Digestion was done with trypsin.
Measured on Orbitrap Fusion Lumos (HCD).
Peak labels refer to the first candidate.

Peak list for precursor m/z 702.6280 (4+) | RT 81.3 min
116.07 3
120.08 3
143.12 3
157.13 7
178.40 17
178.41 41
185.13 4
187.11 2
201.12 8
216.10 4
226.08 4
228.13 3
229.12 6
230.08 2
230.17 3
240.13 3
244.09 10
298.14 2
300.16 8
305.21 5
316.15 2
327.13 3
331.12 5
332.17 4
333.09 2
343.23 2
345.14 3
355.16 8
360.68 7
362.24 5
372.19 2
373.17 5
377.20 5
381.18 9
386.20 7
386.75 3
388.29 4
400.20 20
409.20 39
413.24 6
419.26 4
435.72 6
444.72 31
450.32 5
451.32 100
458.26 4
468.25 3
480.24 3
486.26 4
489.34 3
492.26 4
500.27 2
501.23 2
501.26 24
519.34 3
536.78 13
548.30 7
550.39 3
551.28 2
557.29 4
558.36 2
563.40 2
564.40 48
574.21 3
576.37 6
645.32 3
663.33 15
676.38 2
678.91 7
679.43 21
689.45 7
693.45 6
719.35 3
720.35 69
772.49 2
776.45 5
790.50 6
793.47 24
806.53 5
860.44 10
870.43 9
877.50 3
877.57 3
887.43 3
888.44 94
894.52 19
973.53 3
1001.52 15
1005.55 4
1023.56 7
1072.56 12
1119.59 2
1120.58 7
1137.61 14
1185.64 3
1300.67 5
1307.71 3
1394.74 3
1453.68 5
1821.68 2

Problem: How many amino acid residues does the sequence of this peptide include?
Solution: Residues: 22.

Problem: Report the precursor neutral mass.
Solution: 2806.483 Da, from (m/z − 1.00728) × 4.

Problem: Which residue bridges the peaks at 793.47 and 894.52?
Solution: gap=101.05; residue=threonine (T); residue mass=101.05

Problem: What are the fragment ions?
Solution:
y1 +K[+304.2071]	451.32
y2 +L	564.40
y3 +D	679.43
y4 +N	793.47
y5 +T	894.52
y6 +E	1023.56
y7 +N	1137.61
y9 +GI	1307.71
y10 +S	1394.74
b1 +[+304.2071]-G	362.24
b2 +G	419.26
b3 +E	548.30
b4 +D	663.33
b5 +G	720.35
b7 +PA	888.44
b8 +I	1001.52
b9 +A	1072.56
b10 +I	1185.64
b11 +D	1300.67
y4-NH3	776.45
y5-NH3	877.50
y6-H2O	1005.55
y7-H2O	1119.59
y7-NH3	1120.58
b4-H2O	645.32
b7-H2O	870.43
a7	860.44
a8	973.53
internal AI-CO	157.13
internal AI	185.13
internal LS	201.12
internal TN	216.10
internal NE-H2O	226.08
internal IN	228.13
internal ID	229.12
internal ND	230.08
internal NE	244.09
internal DLS-H2O	298.14
internal AID	300.16
internal DLS	316.15
internal NET-H2O	327.13
internal TND	331.12
internal NET	345.14
internal SGIN	372.19
internal DLSG	373.17
internal IAID	413.24
whole tag	305.21

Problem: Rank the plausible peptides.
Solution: [+304.2071]-GGEDGPAIAIDLSGINETNDLK[+304.2071] (99%)